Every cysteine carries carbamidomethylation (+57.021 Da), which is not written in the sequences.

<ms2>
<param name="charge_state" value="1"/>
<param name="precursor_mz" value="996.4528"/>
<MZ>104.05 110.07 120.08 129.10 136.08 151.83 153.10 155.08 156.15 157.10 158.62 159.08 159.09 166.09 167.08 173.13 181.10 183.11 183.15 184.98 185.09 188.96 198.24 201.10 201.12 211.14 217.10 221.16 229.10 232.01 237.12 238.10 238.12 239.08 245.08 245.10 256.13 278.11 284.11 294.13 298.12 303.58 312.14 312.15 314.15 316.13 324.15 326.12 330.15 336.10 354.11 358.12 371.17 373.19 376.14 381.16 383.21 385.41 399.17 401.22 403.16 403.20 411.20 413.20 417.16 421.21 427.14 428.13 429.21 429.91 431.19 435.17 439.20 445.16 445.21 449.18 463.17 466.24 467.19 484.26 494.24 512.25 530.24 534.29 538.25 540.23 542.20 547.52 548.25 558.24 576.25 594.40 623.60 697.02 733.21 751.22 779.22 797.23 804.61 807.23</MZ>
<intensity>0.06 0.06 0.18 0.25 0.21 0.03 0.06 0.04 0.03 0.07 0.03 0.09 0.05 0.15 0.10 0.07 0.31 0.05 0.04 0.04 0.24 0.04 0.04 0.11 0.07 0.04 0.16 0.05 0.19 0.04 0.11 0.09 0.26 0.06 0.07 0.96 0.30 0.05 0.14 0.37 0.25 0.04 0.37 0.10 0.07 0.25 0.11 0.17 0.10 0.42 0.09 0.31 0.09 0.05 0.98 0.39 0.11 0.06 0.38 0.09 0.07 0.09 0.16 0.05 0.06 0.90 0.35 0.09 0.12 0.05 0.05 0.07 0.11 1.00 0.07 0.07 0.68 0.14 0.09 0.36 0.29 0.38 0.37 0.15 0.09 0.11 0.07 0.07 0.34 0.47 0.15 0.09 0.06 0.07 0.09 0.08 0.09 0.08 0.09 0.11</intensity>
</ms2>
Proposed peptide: MPM[Oxidation]SLPSAF
Estimated confidence: 75%
Alternatives: M[Oxidation]PMSLPSAF, 25%
The doubt is over which residue is modified.
Neutral mass: 995.446 Da
Fragment annotation under the best match: {"166.09": "y1", "237.12": "y2", "324.15": "y3", "421.21": "y4", "534.29": "y5", "229.10": "b2", "376.14": "b3", "463.17": "b4", "576.25": "b5", "403.20": "y4-H2O", "312.14": "b3-CH4SO", "399.17": "b4-CH4SO", "445.16": "b4-H2O", "512.25": "b5-CH4SO", "558.24": "b5-H2O", "201.10": "a2", "435.17": "a4", "548.25": "a5", "238.12": "internal PSA-H2O", "256.13": "internal PSA", "445.21": "internal PM[Oxidation]SL", "104.05": "Imm-M", "120.08": "Imm-F"}

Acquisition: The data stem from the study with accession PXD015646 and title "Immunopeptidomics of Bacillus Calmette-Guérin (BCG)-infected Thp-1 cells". Recorded for this sample: organism: Homo sapiens infected with Mycobacterium bovis BCG; strain: THP-1; material: macrophage-like cells (PMA-differentiated); treatment: infection with BCG-GFP; extract: HLA class I-bound peptides (W6/32 immunoprecipitation); fraction: pooled odd HPLC fractions. Digestion protocol: none (no protease). Instrument: Orbitrap Fusion Lumos.